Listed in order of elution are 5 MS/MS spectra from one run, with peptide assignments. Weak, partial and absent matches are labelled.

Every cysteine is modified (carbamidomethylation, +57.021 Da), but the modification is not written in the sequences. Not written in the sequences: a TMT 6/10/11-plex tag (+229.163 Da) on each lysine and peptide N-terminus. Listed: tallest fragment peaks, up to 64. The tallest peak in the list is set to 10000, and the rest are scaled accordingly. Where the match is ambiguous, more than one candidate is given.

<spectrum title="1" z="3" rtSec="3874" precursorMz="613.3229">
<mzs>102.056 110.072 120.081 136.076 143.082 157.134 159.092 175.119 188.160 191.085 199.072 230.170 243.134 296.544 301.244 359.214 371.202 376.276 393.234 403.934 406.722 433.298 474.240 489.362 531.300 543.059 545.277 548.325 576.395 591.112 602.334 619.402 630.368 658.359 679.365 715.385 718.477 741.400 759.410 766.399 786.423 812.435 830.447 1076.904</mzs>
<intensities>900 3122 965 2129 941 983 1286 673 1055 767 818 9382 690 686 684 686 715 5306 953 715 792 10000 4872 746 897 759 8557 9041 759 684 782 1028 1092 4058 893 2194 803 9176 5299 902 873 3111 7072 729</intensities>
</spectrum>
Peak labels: imm(E) 102.06 | cleaved tag 230.17 | int(LE) 243.13 | b1 359.21 | y1 376.28 | y2 433.30 | b2 474.24 | y3-NH3 531.30 | b3 545.28 | y3 548.33 | a4 630.37 | b4 658.36 | y4 679.37 | b5-H2O 741.40 | b5 759.41 | y5 766.40 | b6-H2O 812.44 | b6 830.45
First choice: EDALTALESMN(+0.98)GK (0.99)
Formula: C72[13C]8H134N16[15N]2O28S | Precursor mass error: -4.1 ppm | Bond coverage: 11 of 12 | Source protein: Probable RNA-binding protein 46 (rbm46, Q08BH5) | Organism: Danio rerio | Order not shown by the fragments: L7-E8

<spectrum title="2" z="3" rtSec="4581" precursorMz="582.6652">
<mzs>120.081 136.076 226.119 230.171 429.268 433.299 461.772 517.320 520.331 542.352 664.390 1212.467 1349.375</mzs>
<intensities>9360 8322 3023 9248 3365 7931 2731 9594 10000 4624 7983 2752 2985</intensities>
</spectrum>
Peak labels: imm(F) 120.08 | imm(Y) 136.08 | cleaved tag 230.17 | y2 433.30 | b3 517.32 | y3 520.33 | b4 664.39
First choice: SSLFYVDLASGK selected as M+1 (0.80)

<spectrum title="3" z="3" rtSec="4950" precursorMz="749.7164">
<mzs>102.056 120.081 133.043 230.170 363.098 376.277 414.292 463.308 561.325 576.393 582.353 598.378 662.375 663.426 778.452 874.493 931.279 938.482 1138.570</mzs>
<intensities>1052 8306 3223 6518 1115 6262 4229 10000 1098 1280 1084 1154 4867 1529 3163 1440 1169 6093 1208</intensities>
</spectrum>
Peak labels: imm(E) 102.06 | imm(F) 120.08 | imm(C(cam)) 133.04 | cleaved tag 230.17 | int(CDS) 363.10 | y1 376.28 | b2 414.29 | y2 463.31 | b3 561.33 | y3 576.39 | b4-CH4SO 598.38 | b4 662.38 | y4 663.43 | y5 778.45 | b6-CH4SO 874.49 | b6 938.48 | b8 1138.57
First choice: AIM(+15.99)TFEEAGLCDSLSK selected as M+1 (0.99)
Formula: C91[13C]8H162N20[15N]2O32S2 | Bond coverage: 10 of 15 | Source protein: Probable ATP-dependent RNA helicase DDX4 isoform X1 (ddx4, A0AC58GIH0) | Organism: Danio rerio | Order not shown by the fragments: A1-I2, F5-E6, E7-A8, G9-C11

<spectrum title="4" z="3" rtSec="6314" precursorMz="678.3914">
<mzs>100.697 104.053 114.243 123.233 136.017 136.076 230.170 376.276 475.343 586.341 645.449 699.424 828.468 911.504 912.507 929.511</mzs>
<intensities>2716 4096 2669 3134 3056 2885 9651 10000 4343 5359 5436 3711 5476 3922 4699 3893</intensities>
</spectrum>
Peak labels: imm(M) 104.05 | cleaved tag 230.17 | y1 376.28 | y2 475.34 | b4 586.34 | y4 645.45 | b5 699.42 | b6 828.47 | b7-H2O 911.50 | b7 929.51
First choice: AVEGLETMVASAGLVK (0.90)
Formula: C84[13C]8H159N19[15N]2O27S | Precursor mass error: -5.9 ppm | Bond coverage: 7 of 15 | Source protein: Gamma1b-synuclein (sncga, Q568R9) | Organism: Danio rerio | Order not shown by the fragments: A1-G4, M8-A12, G13-L14

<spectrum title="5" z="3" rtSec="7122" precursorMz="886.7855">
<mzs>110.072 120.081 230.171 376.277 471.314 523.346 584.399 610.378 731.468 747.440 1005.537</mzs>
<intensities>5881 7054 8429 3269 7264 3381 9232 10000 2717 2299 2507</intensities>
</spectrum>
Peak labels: imm(H) 110.07 | imm(F) 120.08 | cleaved tag 230.17 | y1 376.28 | b3 471.31 | y2 523.35 | b4 584.40 | y3 610.38 | b5 731.47 | y4 747.44 | b7 1005.54
First choice: LGAIFCNAFDDASGLEHSFK selected as M+1 (0.90)
Formula: C114[13C]8H183N27[15N]2O35S | Bond coverage: 8 of 19 | Source protein: Dynein axonemal heavy chain 17 (dnah9, A0AB13A7H0) | Organism: Danio rerio | Order not shown by the fragments: L1-A3, C6-N7, A8-E16

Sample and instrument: The sample under study is from Danio rerio. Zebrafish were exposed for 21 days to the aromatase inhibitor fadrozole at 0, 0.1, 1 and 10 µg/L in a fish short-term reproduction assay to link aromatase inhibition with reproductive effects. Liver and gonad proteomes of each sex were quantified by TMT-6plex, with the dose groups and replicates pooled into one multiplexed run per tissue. Sample conditions: material: testis; time: 21 days exposure. The protease used was trypsin. Instrument = Q Exactive.